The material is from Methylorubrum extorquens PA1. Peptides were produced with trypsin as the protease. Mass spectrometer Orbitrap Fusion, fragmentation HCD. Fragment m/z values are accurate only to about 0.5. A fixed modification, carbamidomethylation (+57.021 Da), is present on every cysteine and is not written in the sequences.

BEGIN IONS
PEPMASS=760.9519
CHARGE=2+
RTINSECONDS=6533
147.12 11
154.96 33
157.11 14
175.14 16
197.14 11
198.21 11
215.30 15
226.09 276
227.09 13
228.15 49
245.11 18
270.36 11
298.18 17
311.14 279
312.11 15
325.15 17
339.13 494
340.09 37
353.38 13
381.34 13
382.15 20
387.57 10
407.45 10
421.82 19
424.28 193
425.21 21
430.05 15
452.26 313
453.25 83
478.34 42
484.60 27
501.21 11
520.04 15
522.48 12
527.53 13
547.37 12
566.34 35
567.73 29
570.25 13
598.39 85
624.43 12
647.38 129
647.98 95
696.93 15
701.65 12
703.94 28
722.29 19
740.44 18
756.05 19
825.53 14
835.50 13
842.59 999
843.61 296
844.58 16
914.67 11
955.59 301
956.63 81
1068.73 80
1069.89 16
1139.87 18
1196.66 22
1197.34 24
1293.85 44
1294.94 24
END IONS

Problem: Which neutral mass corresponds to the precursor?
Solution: Take the m/z, subtract 1.00728, multiply what remains by 2, and you get 1519.889 Da.

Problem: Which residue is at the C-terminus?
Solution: The residue is arginine (R).

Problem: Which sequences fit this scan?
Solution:
1) [+43.0058]-AIPGAILPFPGGIVR (0.85)

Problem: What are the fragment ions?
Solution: 175.14 is y1; 598.39 is y6; 842.59 is y8; 955.59 is y9; 478.34 is y9++; 1068.73 is y10; 1196.66 is y12; 1293.85 is y13; 647.38 is y13++; 703.94 is y14++; 228.15 is b2; 453.25 is b5; 566.34 is b6; 843.61 is y8 13C; 956.63 is y9 13C; 1069.89 is y10 13C; 1294.94 is y13 13C

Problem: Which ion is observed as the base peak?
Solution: m/z 842.59 is assigned as y8, that is, the last 8 residues (PFPGGIVR), charge 1+.

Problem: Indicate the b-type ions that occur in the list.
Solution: b2, b5 and b6.

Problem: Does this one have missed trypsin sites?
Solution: Count: 0.

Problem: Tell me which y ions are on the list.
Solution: y1, y6, y8, y9, y10, y12, y13 and y14.